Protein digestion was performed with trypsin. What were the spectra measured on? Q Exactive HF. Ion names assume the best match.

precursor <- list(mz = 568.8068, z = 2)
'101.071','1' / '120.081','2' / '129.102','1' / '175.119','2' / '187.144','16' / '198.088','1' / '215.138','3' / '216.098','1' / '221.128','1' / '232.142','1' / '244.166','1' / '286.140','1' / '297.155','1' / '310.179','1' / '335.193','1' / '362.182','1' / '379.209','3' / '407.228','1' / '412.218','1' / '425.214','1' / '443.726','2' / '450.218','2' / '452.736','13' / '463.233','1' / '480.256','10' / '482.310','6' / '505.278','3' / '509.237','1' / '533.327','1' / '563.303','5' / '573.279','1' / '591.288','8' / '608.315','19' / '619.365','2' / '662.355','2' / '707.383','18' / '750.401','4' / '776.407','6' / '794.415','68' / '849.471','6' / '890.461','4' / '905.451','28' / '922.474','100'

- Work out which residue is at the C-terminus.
  Arginine [R].

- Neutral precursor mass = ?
  The calculation (m/z − 1.00728) × 2 returns 1135.599 Da.

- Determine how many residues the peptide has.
  Its length is 10 residues.

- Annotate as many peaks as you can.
  922.47  y8+
794.42  y7+
905.45  y8-NH3+
608.32  y5+
707.38  y6+
187.14  a2+
452.74  y8-H2O++
480.26  y4+
591.29  y5-NH3+
776.41  y7-H2O+
379.21  y3+
215.14  b2+
120.08  immonium F
175.12  y1+
101.07  immonium Q
198.09  QS-H2O internal
232.14  y2+
362.18  y3-NH3+
463.23  y4-NH3+
412.22  b4-H2O+
216.10  QS internal

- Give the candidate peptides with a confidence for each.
  TIQSVQTFGR
Confidence: high, 99%

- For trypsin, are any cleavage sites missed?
  Missed cleavages: none.

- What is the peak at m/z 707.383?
  The peak at m/z 707.383 belongs to y6+, i.e. the last 6 residues (VQTFGR), charge 1+.

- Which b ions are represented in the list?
  b2.